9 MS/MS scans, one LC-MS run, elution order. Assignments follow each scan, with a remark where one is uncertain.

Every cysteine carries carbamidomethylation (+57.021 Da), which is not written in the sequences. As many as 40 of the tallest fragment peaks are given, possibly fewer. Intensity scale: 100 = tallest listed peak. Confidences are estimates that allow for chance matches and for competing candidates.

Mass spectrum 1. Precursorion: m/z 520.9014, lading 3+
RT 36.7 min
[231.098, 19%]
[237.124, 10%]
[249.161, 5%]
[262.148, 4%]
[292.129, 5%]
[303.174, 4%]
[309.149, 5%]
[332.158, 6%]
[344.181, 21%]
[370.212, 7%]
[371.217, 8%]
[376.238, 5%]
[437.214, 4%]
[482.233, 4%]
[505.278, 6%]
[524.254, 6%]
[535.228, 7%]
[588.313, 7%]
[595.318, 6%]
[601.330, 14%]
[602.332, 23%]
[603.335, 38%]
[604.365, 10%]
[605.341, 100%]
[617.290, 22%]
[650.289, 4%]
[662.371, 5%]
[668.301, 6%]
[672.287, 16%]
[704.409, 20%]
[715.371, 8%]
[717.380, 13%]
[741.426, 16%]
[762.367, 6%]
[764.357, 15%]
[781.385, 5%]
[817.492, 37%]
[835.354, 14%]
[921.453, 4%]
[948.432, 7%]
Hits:
1) TYGGSFLYHMNDR 90%
Mods: none; Elemental formula: C69H97N19O21S; Theoretical neutral mass: 1559.6827 Da; Residues whose order the peaks leave open: T1-F6, M10-R13
Fragment assignments: 672.287 (y_5); 835.354 (y_6); 237.124 (a_2); 535.228 (y_4); 948.432 (y_7)

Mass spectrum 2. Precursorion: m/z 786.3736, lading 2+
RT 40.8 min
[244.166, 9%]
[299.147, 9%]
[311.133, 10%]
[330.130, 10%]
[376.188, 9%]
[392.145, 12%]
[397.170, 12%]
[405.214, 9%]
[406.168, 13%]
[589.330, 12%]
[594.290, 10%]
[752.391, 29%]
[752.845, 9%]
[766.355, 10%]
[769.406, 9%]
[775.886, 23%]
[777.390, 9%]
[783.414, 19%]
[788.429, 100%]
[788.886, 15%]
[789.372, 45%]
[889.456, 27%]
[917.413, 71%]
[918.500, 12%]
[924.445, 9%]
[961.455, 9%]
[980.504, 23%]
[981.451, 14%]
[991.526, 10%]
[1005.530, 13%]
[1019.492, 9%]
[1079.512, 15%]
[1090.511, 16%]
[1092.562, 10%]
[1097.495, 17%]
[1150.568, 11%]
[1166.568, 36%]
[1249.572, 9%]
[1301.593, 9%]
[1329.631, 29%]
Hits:
1) NQYGEEVYSEVVR 90%
Mods: none; Elemental formula: C68H102N18O25; Theoretical neutral mass: 1570.7264 Da; Residues whose order the peaks leave open: N1-Q2, G4-E5, E6-V7, S9-R13
Fragment assignments: 1166.568 (y_10); 1329.631 (y_11); 752.391 (y_6); 980.504 (y_8); 406.168 (b_3); 589.330 (y_5)

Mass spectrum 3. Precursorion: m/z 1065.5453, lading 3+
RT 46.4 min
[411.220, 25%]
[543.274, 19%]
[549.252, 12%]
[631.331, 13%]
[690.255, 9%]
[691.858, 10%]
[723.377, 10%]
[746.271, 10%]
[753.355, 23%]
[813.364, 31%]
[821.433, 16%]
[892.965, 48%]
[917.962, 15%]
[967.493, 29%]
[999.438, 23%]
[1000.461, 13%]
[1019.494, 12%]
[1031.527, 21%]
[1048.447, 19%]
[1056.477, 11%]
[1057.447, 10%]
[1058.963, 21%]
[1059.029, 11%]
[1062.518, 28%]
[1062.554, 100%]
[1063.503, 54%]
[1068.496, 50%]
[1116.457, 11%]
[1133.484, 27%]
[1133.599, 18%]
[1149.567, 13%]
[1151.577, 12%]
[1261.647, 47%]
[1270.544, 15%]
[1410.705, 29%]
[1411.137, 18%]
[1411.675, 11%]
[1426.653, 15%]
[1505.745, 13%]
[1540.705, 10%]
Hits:
1) FIDEGTVVHGNQIPVNNVQAPVNTYQAAAK 60%
Fragment assignments: 1062.554 (y_10); 892.965 (y_17^2); 1261.647 (y_12); 1410.705 (b_13); 967.493 (b_18^2); 1031.527 (b_19^2); 1133.599 (y_11); 917.962 (b_17^2); 631.331 (y_12^2)
Probably mixed in: QYANDNGVDGVWTYDDATK (2+, m/z 1066.46): 549.252 (y_5); 813.364 (y_7); 999.438 (y_8); 1133.484 (b_11); 1426.653 (y_13)

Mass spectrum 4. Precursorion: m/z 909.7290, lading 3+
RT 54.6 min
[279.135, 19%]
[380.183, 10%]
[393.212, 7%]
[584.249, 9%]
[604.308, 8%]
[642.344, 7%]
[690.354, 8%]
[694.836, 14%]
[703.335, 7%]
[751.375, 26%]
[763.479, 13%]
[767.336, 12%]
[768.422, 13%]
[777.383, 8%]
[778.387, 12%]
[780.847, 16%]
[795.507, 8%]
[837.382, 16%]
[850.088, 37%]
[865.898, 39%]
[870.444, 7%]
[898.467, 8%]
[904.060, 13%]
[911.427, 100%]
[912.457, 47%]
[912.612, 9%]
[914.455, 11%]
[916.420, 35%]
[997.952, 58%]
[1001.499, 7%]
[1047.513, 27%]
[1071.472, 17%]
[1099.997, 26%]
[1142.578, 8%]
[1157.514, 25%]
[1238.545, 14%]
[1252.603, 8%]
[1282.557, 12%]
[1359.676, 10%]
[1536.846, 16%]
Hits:
1) YSYDGFYTPVSWHDGSNFSDVQR 90%
Mods: none; Elemental formula: C124H163N31O40; Theoretical neutral mass: 2726.1674 Da; Residues whose order the peaks leave open: S2-Y3, G5-F6, P9-N17, S19-R23
Fragment assignments: 997.952 (y_17^2); 865.898 (y_15^2); 916.420 (y_16^2); 1099.997 (y_19^2); 751.375 (y_6); 1157.514 (y_20^2); 904.060 (p-17^3); 1282.557 (y_22^2); 604.308 (y_5)

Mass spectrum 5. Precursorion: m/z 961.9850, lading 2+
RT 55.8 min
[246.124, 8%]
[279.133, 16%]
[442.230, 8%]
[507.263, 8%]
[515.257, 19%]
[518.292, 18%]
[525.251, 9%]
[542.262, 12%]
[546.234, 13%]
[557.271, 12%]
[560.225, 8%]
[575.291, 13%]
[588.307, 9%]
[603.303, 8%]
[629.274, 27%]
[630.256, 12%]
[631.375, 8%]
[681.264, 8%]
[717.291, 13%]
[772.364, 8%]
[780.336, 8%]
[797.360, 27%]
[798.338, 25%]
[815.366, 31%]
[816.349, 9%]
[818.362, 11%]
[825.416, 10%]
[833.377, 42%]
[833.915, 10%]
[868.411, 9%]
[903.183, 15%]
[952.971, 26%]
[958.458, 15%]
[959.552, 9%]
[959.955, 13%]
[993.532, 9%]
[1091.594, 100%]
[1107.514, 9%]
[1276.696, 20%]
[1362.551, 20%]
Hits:
1) SWGTNTSVPNTFIETLR 90%
Mods: none; Elemental formula: C85H131N23O28; Theoretical neutral mass: 1921.9534 Da; Residues whose order the peaks leave open: S1-N5, S7-V8, N10-F12, E14-R17
Fragment assignments: 833.377 (b_8); 815.366 (b_8-18); 629.274 (b_6-18); 952.971 (p-18^2); 1276.696 (y_11); 518.292 (y_4); 546.234 (b_5); 630.256 (b_6-17); 816.349 (b_8-17); 993.532 (y_8); 631.375 (y_5); 246.124 (a_2)

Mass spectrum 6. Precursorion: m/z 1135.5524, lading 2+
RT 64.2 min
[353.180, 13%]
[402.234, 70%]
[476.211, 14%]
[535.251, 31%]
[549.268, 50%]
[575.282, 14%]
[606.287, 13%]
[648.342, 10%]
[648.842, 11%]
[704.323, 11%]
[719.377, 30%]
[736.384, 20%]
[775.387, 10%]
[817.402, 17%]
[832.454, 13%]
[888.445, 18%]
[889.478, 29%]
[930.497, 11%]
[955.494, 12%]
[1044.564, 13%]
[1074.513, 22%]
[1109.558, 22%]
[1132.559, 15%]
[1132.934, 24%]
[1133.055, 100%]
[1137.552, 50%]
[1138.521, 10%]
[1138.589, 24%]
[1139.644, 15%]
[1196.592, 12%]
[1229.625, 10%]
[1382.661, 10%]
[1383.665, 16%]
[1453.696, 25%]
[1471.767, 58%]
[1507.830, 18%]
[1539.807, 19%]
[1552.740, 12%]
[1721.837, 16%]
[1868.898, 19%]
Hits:
1) AADAFVELADASGYGLAVM(ox)PSAK 99%
Mods: oxidation on M19; Elemental formula: C100H156N24O34S; Theoretical neutral mass: 2269.0936 Da; Residues whose order the peaks leave open: A1-F5, D10-A11, G13-Y14, P20-K23
Fragment assignments: 402.234 (y_4); 549.268 (y_5); 719.377 (y_7); 889.478 (y_9); 1453.696 (y_15); 1109.558 (y_11); 1074.513 (b_11); 1868.898 (b_19); 888.445 (b_9); 817.402 (b_8); 1721.837 (b_18); 1383.665 (y_14 iso1); 476.211 (b_5); 575.282 (b_6); 832.454 (y_8); 1196.592 (y_12); 704.323 (b_7); 775.387 (y_16-17^2); 1382.661 (y_14); 648.342 (y_6)

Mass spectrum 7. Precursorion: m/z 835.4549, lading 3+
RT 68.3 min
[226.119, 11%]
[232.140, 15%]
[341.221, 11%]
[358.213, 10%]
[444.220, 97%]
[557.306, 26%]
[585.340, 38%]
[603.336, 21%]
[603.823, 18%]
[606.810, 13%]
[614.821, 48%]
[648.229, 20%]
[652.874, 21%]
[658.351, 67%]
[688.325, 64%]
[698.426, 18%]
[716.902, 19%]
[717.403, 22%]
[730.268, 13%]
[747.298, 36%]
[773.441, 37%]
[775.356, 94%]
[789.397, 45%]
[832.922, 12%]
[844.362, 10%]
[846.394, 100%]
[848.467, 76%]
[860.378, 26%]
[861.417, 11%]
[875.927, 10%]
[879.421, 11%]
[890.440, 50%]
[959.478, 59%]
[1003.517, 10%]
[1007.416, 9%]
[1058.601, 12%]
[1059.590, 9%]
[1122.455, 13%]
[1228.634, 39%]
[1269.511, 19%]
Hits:
1) VVIDHNAVPIFVQLLASPSDDVR 90%
Mods: none; Elemental formula: C113H182N30O34; Theoretical neutral mass: 2503.3435 Da; Residues whose order the peaks leave open: V1-V8, P9-I10, P18-R23
Fragment assignments: 846.394 (y_8); 775.356 (y_7); 848.467 (b_8); 688.325 (y_6); 959.478 (y_9); 585.340 (int. PIFVQ); 773.441 (b_14^2); 717.403 (b_13^2 iso1); 652.874 (b_12^2); 603.336 (b_11^2); 716.902 (b_13^2); 698.426 (int. PIFVQL); 1058.601 (b_10); 358.213 (int. PIF)

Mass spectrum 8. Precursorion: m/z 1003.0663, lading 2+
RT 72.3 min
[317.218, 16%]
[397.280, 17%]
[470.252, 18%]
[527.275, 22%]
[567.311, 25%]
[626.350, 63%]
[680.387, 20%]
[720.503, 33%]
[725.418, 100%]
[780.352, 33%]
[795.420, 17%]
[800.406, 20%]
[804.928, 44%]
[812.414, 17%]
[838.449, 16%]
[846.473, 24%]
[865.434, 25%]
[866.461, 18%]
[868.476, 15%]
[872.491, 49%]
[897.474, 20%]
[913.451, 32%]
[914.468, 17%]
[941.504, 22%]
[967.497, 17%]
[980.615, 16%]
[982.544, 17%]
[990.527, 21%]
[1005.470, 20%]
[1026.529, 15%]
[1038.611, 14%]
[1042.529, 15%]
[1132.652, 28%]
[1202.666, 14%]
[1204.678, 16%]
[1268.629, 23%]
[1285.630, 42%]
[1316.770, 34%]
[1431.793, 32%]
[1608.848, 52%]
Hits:
1) VILAPILQMLNDPNQAVR 60%
Fragment assignments: 1608.848 (y_14); 804.928 (y_14^2); 1285.630 (y_11); 720.503 (b_7); 913.451 (y_8); 397.280 (b_4); 1026.529 (y_9)

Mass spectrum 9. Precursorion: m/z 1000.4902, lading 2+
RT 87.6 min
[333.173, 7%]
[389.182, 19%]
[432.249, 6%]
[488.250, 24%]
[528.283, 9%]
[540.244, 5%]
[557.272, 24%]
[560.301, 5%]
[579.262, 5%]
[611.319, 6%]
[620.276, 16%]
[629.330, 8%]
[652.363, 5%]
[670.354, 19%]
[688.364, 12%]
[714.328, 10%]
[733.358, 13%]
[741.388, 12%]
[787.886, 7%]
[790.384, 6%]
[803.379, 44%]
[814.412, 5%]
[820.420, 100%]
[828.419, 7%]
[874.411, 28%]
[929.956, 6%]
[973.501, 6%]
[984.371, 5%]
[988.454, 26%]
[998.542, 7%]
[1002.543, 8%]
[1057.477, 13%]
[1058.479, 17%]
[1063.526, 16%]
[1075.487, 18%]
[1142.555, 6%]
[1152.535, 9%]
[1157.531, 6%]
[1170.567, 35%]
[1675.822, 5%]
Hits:
1) (pyro)-QVFDFLGFPWLEPHER 90%
Mods: cyclisation to pyroglutamate on the N-terminus; Elemental formula: C98H130N22O24; Theoretical neutral mass: 1998.9628 Da; Residues whose order the peaks leave open: Q1-F5, P9-R16
Fragment assignments: 620.276 (b_5); 1063.526 (y_8); 733.358 (b_6); 790.384 (b_7)

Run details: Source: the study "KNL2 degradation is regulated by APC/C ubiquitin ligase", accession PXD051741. Derived from Arabidopsis thaliana. Sample details: extract: IgG bead affinity purification, in-gel tryptic digest. The proteins were cleaved with trypsin. Instrument: maXis.